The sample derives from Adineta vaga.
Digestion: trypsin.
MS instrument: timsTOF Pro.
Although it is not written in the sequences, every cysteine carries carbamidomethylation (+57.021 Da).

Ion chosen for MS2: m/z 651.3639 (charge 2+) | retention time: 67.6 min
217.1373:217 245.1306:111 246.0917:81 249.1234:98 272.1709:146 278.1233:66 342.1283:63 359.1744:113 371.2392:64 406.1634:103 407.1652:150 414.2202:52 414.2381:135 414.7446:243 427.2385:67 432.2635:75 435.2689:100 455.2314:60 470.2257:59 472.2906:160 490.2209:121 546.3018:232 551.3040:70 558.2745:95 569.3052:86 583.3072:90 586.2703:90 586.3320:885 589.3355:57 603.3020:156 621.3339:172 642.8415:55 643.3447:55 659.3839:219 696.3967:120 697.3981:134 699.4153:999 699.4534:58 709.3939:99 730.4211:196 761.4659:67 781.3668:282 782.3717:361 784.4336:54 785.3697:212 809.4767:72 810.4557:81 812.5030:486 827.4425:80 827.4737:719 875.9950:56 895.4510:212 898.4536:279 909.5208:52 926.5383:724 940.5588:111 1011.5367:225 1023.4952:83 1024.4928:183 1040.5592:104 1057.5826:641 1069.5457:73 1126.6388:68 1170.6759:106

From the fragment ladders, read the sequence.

A neutral mass of 1300.713 Da follows from the precursor at m/z 651.3639 with charge 2+.

Reading the y ions from the C-terminus, with water plus a proton (19.018) as the start:
y2 272.1709: +253.1531 = maybe P + R; order not shown
y3 371.2392: +99.0683 = V
y4 472.2906: +101.0514 = T
y5 586.3320: +114.0414 = N
y6 699.4153: +113.0833 = L/I
y7 812.5030: +113.0877 = L/I
y8 926.5383: +114.0353 = N
y9 1057.5826: +131.0443 = M
y10 1170.6759: +113.0933 = L/I
From: last y ion; to: whole peptide (MH+); difference: 131.04 = M

With a proton (1.007) as the starting point, the b ladder from the N-terminus reads:
b2 245.1306: +244.1233 = maybe F + P, or L/I + M; order not shown
b4 490.2209: +245.0903 = maybe M + N; order not shown
b5 603.3020: +113.0811 = L/I

Putting the steps together: MLMNLLNTV[253.1531]. This is not a full sequence. L = Leu or Ile.

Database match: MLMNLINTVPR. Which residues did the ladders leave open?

PR weighs 253.154, for the gap of 253.1531.
Total: 1300.700 Da calculated, 1300.713 Da from the precursor.

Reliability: 90%
Identified fragments: 699.42 (y6), 586.33 (y5), 926.54 (y8), 1057.58 (y9), 812.50 (y7), 217.14 (a2), 472.29 (y4), 603.30 (b5), 272.17 (y2), 490.22 (b4), 359.17 (int LMN), 245.13 (b2), 1170.68 (y10), 1040.56 (y9-NH3), 586.27 (b5-NH3), 569.31 (y5-NH3), 246.09 (int MN), 371.24 (y3), 642.84 (precursor-NH3++), 643.34 (precursor-NH3++ isotope), 909.52 (y8-NH3)